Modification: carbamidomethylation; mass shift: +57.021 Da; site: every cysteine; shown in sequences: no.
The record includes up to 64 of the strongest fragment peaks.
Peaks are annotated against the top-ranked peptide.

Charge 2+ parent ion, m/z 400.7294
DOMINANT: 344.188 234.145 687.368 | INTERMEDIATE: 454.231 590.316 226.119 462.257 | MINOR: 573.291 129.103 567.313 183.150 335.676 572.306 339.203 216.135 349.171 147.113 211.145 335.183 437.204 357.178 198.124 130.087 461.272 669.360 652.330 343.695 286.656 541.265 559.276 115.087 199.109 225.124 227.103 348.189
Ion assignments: {"y6^2": 344.188, "y2": 234.145, "y6": 687.368, "PQLN(deam) internal": 454.231, "y5": 590.316, "PQ internal": 226.119, "y4": 462.257, "y5-17": 573.291, "y1-18": 129.103, "b5": 567.313, "a2": 183.150, "y6-17^2": 335.676, "y5-18": 572.306, "b3": 339.203, "y2-18": 216.135, "y3": 349.171, "y1": 147.113, "b2": 211.145, "y6-18^2": 335.183, "QLN(deam) internal": 357.178, "PQ-28 internal": 198.124, "y1-17": 130.087, "y6-18": 669.360, "y5-18^2": 286.656, "PQLN(deam)S internal": 541.265}
Peptide candidates:
#1 LPQLN(deam)SK (98%)
Modifications: deamidation on N5
Chemical formula: C35H61N9O12
Theoretical neutral mass: 799.4440 Da
Mass error: +0.3 ppm
Intensity explained: 95%
Bonds covered: 6 of 6
Order not fixed by the main ion series: none

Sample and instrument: Species sampled: Homo sapiens. The digestion used trypsin. Fragmented by HCD.